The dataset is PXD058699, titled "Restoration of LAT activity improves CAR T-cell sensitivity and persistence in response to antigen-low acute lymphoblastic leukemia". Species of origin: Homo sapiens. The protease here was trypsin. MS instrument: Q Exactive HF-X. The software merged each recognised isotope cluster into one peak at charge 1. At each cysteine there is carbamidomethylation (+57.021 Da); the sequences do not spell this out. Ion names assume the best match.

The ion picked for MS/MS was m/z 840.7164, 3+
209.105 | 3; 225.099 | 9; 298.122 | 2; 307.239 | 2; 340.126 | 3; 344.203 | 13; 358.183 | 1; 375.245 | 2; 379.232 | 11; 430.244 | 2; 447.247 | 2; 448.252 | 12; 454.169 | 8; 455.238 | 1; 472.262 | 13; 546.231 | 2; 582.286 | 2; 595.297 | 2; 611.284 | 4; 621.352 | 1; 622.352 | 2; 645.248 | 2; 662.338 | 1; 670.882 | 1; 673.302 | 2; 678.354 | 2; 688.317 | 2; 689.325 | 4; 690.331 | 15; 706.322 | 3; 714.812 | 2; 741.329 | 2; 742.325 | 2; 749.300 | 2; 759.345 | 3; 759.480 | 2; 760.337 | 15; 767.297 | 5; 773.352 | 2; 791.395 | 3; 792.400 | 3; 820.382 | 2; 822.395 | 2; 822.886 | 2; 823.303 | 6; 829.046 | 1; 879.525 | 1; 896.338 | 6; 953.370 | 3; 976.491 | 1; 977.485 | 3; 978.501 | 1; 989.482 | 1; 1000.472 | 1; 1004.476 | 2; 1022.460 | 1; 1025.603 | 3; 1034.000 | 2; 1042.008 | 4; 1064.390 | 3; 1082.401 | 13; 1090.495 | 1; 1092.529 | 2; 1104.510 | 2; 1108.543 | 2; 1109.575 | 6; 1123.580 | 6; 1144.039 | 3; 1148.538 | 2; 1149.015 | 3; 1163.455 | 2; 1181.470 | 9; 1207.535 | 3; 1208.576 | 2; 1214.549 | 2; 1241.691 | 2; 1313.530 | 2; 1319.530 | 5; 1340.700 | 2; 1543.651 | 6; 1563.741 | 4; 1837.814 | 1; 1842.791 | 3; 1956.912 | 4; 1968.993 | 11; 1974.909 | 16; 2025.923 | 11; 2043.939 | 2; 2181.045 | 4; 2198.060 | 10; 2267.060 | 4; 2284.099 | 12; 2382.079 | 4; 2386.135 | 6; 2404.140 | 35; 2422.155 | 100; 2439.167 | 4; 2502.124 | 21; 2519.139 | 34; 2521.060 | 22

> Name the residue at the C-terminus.
That is lysine (K).

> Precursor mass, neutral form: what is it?
M = (m/z − 1.00728) × 3 = 2519.127 Da.

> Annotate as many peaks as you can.
225.099 b2 | 340.126 b3 | 379.232 y3 | 448.252 y4-H3PO4 | 454.169 b4 | 546.231 y4 | 621.352 y11-H3PO4^2+ | 670.882 y12-H3PO4^2+ | 678.354 y5 | 714.812 b13^2+ | 767.297 b7 | 879.525 y8-H3PO4 | 896.338 b8 | 953.370 b9 | 977.485 y8 | 1022.460 b19-H3PO4^2+ | 1034.000 y18^2+ | 1042.008 y19-H3PO4^2+ | 1064.390 b10-H2O | 1082.401 b10 | 1092.529 y9 | 1109.575 y10-H3PO4 | 1148.538 y20^2+ | 1163.455 b11-H2O | 1181.470 b11 | 1207.535 y10 | 1241.691 y11-H3PO4 | 1543.651 b14 | 1842.791 b17 | 1956.912 b18-H2O | 1968.993 y18-H3PO4 | 1974.909 b18 | 2043.939 b19-H3PO4 | 2181.045 y19 | 2198.060 y20-H3PO4

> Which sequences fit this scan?
HSDNPSEEGEVK(+4)DDGLEK(+4)S(ph)PMK(+4)
Posterior probability: 99%
Other candidates: none found

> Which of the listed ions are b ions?
b2, b3, b4, b7, b8, b9, b10, b11, b13, b14, b17 and b18.